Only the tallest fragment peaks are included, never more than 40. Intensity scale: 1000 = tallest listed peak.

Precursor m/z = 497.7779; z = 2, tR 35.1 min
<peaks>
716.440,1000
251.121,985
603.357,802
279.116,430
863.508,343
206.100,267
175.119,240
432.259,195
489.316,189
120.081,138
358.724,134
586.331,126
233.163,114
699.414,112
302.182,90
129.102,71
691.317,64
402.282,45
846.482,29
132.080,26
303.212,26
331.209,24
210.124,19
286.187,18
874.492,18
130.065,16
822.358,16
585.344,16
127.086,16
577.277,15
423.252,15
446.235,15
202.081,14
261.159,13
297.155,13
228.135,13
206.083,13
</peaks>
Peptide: MFINSVKR
Estimated confidence: 0.99
Mods: none | Formula: C44H75N13O11S | Bond coverage: 7 of 7 | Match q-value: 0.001 | Measured neutral mass: 993.541 Da | Stretches of unproven order: none
Peak identities:
mz,ion
120.081,imm(F)
175.119,y1
202.081,internal-NS
228.135,internal-IN
233.163,internal-FI-CO
251.121,a2
261.159,internal-FI
279.116,b2
286.187,y2-NH3
302.182,y5++
303.212,y2
358.724,y6++
402.282,y3
423.252,y7-H2O++
432.259,y7++
489.316,y4
585.344,y5-H2O
586.331,y5-NH3
603.357,y5
699.414,y6-NH3
716.440,y6
846.482,y7-NH3
863.508,y7

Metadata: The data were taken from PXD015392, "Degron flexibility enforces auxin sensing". Taxonomy: Arabidopsis thaliana. In vitro ubiquitylation reactions stopped with urea, reduced and alkylated (or not), trypsin digested, desalted; C18 nano-LC 120 min gradient on Q Exactive Plus, Top10 DDA HCD; GG/LRGG remnant search. The protease here was trypsin. Source instrument: Q Exactive Plus.